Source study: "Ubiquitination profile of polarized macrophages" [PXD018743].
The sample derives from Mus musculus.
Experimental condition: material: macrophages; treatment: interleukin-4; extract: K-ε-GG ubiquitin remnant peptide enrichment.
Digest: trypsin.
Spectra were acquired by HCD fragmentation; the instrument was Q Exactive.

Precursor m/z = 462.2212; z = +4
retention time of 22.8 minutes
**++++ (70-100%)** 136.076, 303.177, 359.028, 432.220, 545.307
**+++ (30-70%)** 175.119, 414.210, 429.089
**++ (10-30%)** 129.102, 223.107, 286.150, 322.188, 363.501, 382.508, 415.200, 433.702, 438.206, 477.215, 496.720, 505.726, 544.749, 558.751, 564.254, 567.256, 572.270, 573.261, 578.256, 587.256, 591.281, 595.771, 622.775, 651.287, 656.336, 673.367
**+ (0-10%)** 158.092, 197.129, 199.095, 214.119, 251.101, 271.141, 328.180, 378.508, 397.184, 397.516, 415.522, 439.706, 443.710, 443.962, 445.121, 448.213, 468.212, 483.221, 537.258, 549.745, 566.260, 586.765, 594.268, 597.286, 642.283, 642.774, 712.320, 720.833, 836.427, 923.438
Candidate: YK(gg)NHEHSYQLEQR
ID confidence: firm
Modifications: a diglycine remnant of ubiquitin on K2
Bond coverage: 7 of 12
Protein: Ankyrin repeat and IBR domain-containing protein 1 (Ankib1, Q6ZPS6)
Position in protein: 606-618
Observed mass: 1844.856 Da
Fragment matches: 136.076 -> Imm-Y, 158.092 -> y1-NH3, 175.119 -> y1, 223.107 -> int SY-CO, 251.101 -> int SY, 286.150 -> y2-NH3, 303.177 -> y2, 328.180 -> y5-H2O 2+, 414.210 -> y3-H2O, 432.220 -> y3, 496.720 -> b7-H2O 2+, 505.726 -> b7 2+, 545.307 -> y4, 578.256 -> b8-H2O 2+, 586.765 -> y9-NH3 2+, 587.256 -> b8 2+, 642.283 -> b9-H2O 2+, 642.774 -> b9-NH3 2+, 651.287 -> b9 2+, 656.336 -> y5-NH3, 673.367 -> y5, 712.320 -> y11-NH3 2+, 720.833 -> y11 2+, 836.427 -> y6, 923.438 -> precursor 2+